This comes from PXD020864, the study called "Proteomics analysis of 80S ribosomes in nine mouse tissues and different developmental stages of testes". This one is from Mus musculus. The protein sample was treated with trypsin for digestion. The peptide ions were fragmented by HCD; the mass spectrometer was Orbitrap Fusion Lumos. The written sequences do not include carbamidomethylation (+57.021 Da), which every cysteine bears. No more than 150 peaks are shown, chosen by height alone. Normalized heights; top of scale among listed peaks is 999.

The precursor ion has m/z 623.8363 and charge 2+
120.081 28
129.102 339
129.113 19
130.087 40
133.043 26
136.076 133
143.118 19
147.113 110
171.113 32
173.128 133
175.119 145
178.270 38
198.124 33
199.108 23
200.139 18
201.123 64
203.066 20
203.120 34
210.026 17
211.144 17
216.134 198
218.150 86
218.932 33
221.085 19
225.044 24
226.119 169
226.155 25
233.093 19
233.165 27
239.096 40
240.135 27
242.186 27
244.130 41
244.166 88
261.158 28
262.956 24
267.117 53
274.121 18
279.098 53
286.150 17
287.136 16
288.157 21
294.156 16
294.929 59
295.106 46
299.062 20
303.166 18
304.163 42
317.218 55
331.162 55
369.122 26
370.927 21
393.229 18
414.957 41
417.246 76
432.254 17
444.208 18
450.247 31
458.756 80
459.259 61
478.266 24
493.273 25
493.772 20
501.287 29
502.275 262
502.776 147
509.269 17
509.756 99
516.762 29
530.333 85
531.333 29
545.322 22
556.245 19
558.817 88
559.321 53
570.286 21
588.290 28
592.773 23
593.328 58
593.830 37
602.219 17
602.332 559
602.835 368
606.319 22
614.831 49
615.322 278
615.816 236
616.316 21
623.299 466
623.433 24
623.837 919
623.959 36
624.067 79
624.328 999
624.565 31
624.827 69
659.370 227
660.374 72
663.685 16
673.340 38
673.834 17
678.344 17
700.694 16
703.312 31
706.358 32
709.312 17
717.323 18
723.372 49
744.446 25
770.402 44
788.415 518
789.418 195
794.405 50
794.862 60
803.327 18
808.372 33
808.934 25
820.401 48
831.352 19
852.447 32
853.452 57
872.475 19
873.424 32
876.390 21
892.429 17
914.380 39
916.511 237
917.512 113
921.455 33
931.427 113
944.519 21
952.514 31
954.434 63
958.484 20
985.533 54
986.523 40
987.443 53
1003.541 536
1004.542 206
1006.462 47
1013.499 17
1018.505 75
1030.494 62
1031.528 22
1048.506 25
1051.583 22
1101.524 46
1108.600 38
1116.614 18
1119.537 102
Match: [+43.0058]-SISKEEILER
Confidence: 90%
Other candidates: n/a
Formula: C52H91N15O20 | Monoisotopic mass: 1245.6565 Da | Mass error: +1.3 ppm | Cleavages seen: 9 of 9 | Protein match: Peroxisomal bifunctional enzyme (Ehhadh, Q9DBM2) | Species: Mus musculus | Residues the ladder does not order: none
Peak assignments:
- precursor(2+), 623.837
- y8, 1003.541
- y6, 788.415
- precursor-17(2+), 615.322
- y8(2+), 502.275
- y7, 916.511
- y5, 659.370
- y8 M+1, 1004.542
- a2, 216.134
- y6 M+1, 789.418
- b2-18, 226.119
- y8(2+) M+1, 502.776
- y1, 175.119
- int. IS-28, 173.128
- y7 M+1, 917.512
- y9(2+), 558.817
- y4, 530.333
- y7(2+), 458.756
- y3, 417.246
- y5 M+1, 660.374
- int. IS, 201.123
- y7(2+) M+1, 459.259
- b3, 331.162
- y8-18, 985.533
- y9(2+) M+1, 559.321
- precursor-18(2+), 614.831
- y6-18, 770.402
- y2, 304.163
- b2, 244.130
- y8-17, 986.523
- y7-17(2+), 450.247
- y4 M+1, 531.333
- y8-18(2+), 493.273
- b5-18, 570.286
- y8-18(2+) M+1, 493.772
- imm(R), 129.113
- a3, 303.166
- y2-18, 286.150
- y2-17, 287.136